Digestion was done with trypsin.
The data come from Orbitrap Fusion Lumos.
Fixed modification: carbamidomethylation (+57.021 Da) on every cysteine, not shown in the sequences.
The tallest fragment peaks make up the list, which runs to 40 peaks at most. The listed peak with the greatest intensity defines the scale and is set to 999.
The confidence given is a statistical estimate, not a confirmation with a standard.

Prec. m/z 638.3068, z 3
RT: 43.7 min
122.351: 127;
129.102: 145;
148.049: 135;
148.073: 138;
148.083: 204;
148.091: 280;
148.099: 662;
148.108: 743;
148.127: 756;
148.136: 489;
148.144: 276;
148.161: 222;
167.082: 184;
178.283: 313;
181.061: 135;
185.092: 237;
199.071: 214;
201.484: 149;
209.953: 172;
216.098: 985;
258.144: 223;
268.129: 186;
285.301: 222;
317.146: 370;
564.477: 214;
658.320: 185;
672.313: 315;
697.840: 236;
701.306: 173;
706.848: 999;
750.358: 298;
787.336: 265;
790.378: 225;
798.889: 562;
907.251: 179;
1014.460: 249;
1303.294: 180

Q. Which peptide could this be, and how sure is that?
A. SQTPSPSTLNIDHMEQK
Confidence: 99%
Other candidates: none close

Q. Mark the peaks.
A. 268.129 = y4++, 672.313 = y5, 787.336 = y6, 1014.460 = y8, 658.320 = y11++, 706.848 = y12++, 750.358 = y13++, 798.889 = y14++, 216.098 = b2, 317.146 = b3, 129.102 = y1-H2O, 258.144 = y2-NH3, 697.840 = y12-H2O++, 790.378 = y14-NH3++, 199.071 = b2-NH3, 167.082 = int PS-H2O, 185.092 = int PS

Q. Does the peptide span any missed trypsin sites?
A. No missed cleavages.